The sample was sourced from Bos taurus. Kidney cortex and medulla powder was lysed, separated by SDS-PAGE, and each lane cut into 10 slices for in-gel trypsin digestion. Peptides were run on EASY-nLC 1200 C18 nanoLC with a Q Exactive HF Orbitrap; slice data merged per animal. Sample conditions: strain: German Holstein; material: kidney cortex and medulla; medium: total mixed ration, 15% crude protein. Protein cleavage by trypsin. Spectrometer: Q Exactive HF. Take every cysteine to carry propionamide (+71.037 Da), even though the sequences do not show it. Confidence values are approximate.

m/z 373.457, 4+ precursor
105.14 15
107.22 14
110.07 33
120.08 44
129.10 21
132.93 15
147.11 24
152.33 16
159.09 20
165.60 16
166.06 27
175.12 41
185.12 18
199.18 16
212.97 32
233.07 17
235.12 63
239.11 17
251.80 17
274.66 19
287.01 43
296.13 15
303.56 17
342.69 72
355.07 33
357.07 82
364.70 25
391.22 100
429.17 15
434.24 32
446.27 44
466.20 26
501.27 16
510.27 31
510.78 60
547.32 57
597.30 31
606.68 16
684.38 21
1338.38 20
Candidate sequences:
1. THGSTLLPHISTAR (99%)
Chemical formula: C64H107N21O20 | Calculated mass: 1489.8001 Da
Annotation:
110.07  immonium H
175.12  y1
239.11  b2
342.69  y6 2+
391.22  y7 2+
434.24  y4
466.20  b5-H2O
547.32  y5
597.30  b6
684.38  y6